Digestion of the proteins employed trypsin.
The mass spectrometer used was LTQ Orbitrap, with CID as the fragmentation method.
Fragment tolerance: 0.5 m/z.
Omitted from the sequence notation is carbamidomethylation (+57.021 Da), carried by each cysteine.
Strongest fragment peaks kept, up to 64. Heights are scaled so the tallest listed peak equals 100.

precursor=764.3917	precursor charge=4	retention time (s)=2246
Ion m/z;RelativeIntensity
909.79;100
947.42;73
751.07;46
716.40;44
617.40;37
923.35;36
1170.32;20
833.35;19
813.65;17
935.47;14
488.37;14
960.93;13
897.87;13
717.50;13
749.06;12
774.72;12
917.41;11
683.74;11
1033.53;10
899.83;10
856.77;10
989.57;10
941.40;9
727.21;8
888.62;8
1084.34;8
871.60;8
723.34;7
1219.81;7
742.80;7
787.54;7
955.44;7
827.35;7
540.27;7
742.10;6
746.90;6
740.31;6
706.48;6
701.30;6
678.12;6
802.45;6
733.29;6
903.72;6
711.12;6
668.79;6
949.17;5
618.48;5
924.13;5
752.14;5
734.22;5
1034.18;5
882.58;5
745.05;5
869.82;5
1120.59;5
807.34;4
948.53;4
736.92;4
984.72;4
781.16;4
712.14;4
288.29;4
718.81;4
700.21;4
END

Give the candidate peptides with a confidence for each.
NTINDPNVAGKLDDADKNAVTTAVEEALR (0.99)

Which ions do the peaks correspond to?
y2 288.29
y4 488.37
b5-H2O 540.27
y5 617.40
y5 isotope 618.48
y6 716.40
y6 isotope 717.50
y7 787.54
b24+++ 813.65
y24+++ 833.35
b25+++ 856.77
y8 888.62
b26+++ 899.83
y17++ or y26+++ 909.79
b27+++ 923.35
y27+++ 947.42
b28+++ 960.93
y9 989.57
b20++ 1033.53
b21++ 1084.34
b23++ 1170.32

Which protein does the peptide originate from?
Heat shock 70 kDa protein 4 (P11145), residues 554 to 582; the same sequence is also encoded elsewhere (other genes: 1).